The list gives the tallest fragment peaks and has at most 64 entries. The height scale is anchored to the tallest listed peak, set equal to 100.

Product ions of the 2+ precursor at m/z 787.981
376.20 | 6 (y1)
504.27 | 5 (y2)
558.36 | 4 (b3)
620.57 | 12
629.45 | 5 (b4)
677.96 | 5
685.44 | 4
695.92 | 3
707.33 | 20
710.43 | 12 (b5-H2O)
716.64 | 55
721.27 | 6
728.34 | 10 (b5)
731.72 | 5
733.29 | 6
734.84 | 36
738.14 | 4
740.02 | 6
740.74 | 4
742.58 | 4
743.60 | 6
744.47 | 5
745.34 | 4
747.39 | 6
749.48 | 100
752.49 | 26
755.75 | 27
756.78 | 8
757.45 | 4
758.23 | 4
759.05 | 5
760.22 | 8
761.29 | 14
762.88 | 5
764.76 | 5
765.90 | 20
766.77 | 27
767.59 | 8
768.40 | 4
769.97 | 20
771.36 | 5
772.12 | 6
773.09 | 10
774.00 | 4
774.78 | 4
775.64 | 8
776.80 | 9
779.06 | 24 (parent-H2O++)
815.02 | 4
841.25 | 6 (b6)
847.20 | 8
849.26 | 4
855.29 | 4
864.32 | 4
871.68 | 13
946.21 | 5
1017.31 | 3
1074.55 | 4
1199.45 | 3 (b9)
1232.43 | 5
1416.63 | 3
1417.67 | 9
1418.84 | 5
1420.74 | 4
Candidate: (tmt)-LSQAVLTEQK(tmt)
Certainty: high, 99%
Modifications: a TMT 6/10/11-plex tag on the N-terminus and a TMT 6/10/11-plex tag on K10 | Chemical formula: C64[13C]8H125N15[15N]2O21 | Calculated mass: 1573.9445 Da | Matched intensity: 11% | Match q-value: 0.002 | Observed mass: 1573.947 Da | Specificity: one end was not made by the enzyme | Order not fixed by the main ion series: L1-Q3, T7-E8

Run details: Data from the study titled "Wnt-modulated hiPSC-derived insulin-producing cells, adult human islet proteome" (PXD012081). Species of origin: Homo sapiens. The study tests whether modulating Wnt signalling (WNT3A, WNT4, WNT5A, WNT5B, WNT5A plus WNT5B, or the tankyrase inhibitor G007-LK) helps hiPSC-derived stage 7 insulin-producing cells mature toward adult human islets. Cells from three hiPSC lines at stages S6, S7 day 7, S7 day 14 and Wnt-modulated S7 cells, together with pooled adult human islets, were compared by TMT 11-plex global proteomics. Each LC-MS run is one basic-pH fraction of a multiplexed pool, so each run holds all conditions. The peptides come from proteins digested with trypsin. Acquisition: CID on Orbitrap Fusion. Fragment tolerance: 0.5 m/z.